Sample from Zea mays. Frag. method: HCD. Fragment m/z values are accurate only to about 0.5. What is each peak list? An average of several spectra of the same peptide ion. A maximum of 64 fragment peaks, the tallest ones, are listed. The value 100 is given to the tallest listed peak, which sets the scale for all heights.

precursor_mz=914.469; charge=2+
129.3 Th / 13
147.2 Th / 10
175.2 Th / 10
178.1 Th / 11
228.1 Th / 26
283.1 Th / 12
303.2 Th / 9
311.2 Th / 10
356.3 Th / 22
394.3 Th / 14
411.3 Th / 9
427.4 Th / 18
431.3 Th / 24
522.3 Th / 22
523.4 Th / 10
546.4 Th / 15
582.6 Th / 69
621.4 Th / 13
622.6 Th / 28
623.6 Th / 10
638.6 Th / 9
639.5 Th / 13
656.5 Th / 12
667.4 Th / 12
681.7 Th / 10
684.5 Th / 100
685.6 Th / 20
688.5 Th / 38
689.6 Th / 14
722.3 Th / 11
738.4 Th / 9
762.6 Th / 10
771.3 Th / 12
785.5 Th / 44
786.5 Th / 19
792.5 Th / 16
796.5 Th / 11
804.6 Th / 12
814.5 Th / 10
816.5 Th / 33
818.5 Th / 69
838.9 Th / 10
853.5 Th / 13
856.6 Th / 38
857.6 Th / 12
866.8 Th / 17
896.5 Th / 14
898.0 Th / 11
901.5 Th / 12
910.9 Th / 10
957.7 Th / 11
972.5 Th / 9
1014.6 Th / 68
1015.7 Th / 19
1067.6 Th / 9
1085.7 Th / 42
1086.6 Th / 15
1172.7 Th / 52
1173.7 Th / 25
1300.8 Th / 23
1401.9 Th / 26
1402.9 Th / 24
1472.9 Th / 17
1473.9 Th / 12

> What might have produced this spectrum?
VQQATQSAGTATPGVGAQR 99%

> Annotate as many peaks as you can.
{"175.2": "y1", "303.2": "y2", "431.3": "y4", "684.5": "y7", "785.5": "y8", "856.6": "y9", "957.7": "y10", "1014.6": "y11", "1085.7": "y12", "1172.7": "y13", "1300.8": "y14", "1401.9": "y15", "1472.9": "y16", "228.1": "b2", "356.3": "b3", "427.4": "b4", "656.5": "b6", "814.5": "b8", "972.5": "b10", "667.4": "y7-NH3", "1067.6": "y12-H2O", "638.6": "b6-H2O", "639.5": "b6-NH3", "796.5": "b8-H2O", "853.5": "b9-H2O", "685.6": "y7 13C", "857.6": "y9 13C", "1015.7": "y11 13C", "1086.6": "y12 13C", "1173.7": "y13 13C", "1402.9": "y15 13C", "1473.9": "y16 13C"}